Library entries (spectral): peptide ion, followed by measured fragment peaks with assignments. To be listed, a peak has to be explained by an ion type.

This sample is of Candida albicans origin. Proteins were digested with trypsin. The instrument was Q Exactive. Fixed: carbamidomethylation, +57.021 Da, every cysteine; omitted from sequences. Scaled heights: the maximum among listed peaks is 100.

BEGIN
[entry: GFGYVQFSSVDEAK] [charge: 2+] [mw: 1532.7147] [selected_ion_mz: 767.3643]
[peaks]
120.081 / 100 = immonium F
129.102 / 84 = y1-H2O
136.076 / 56 = immonium Y
993.452 / 49 = y9-NH3
735.344 / 49 = y7
262.118 / 39 = b3
882.409 / 35 = y8
397.188 / 29 = a4
177.102 / 27 = a2
1109.546 / 27 = y10
147.113 / 23 = y1
193.097 / 20 = int GY-CO
462.217 / 20 = y4
130.086 / 19 = y1-NH3
187.108 / 16 = int SV
329.181 / 15 = y3-H2O
425.182 / 14 = b4
561.294 / 13 = y5
221.091 / 10 = int GY
END
Estimated probability: 99%

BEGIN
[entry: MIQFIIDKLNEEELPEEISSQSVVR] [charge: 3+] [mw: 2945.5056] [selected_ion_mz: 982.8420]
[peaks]
1230.633 / 100 = y11
762.411 / 19 = y7
1004.538 / 12 = y9
875.498 / 11 = y8
1084.556 / 8 = b18-NH3++
1133.592 / 7 = y10
658.354 / 7 = y6-NH3
373.192 / 6 = b3
520.263 / 6 = b4
356.145 / 6 = int PEE
675.384 / 5 = y6
227.104 / 4 = int PE
1212.628 / 4 = y11-H2O
633.349 / 4 = b5
1343.724 / 4 = y12
217.138 / 4 = a2
1278.672 / 4 = y22-H2O++
469.231 / 3 = int EELP
1345.708 / 2 = b11
245.132 / 2 = b2
588.347 / 2 = y5
460.291 / 2 = y4
746.426 / 2 = b6
274.188 / 2 = y2
389.220 / 1 = int IQF
470.301 / 1 = int IIDK
END
Estimated probability: 99%